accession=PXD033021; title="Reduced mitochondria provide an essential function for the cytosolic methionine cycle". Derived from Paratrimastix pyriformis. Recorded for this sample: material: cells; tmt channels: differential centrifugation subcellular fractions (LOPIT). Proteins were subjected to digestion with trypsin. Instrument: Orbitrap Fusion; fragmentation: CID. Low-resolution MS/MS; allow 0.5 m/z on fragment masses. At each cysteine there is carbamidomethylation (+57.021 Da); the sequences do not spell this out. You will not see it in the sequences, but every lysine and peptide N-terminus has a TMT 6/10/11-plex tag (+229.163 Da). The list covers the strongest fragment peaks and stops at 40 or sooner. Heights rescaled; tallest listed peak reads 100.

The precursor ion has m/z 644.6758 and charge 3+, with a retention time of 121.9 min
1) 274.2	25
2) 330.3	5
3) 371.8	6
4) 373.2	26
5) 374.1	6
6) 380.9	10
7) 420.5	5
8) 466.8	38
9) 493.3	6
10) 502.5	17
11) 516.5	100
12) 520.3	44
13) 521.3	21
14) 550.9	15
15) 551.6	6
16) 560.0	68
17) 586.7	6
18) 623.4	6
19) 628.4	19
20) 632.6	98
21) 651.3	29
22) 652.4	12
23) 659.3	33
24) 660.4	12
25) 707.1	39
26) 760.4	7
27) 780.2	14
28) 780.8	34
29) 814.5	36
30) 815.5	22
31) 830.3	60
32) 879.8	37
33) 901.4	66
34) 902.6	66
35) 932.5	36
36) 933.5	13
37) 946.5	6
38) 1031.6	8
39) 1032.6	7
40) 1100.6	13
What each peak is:
274.2  y2 +VR
373.2  y3 +V
520.3  y4 +F
651.3  y5 +M
814.5  y6 +Y
901.4  y7 +S
586.7  y10^2+ +N[+0.9840]GV
659.3  b4
330.3  b4^2+
760.4  b5 +T
380.9  b5^2+
932.5  b7 +N[+0.9840]G
466.8  b7^2+
1031.6  b8 +V
516.5  b8^2+
560.0  b9^2+ +S
707.1  b11^2+ +YM
780.8  b12^2+ +F
830.3  b13^2+ +V
879.8  b14^2+ +V
628.4  y11-18^2+
1100.6  b9-18
550.9  b9-18^2+
374.1  y3 M+1
521.3  y4 M+1
652.4  y5 M+1
660.4  b4 M+1
815.5  y6 M+1
933.5  b7 M+1
Ranked matches:
#1 TQTVTN[+0.9840]GVSYMFVVR (confidence 85%)
#2 TQ[+0.9840]TVTNGVSYMFVVR (confidence 10%)
The peaks do not settle the modification site.
Chemical formula: C83[13C]4H139N20[15N]O26S | Monoisotopic mass: 1931.0025 Da | Error: +1.6 ppm | Share of listed intensity explained: 78% | Backbone bonds with an ion: 10 of 14 | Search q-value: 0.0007 | Protein's organism: Paratrimastix pyriformis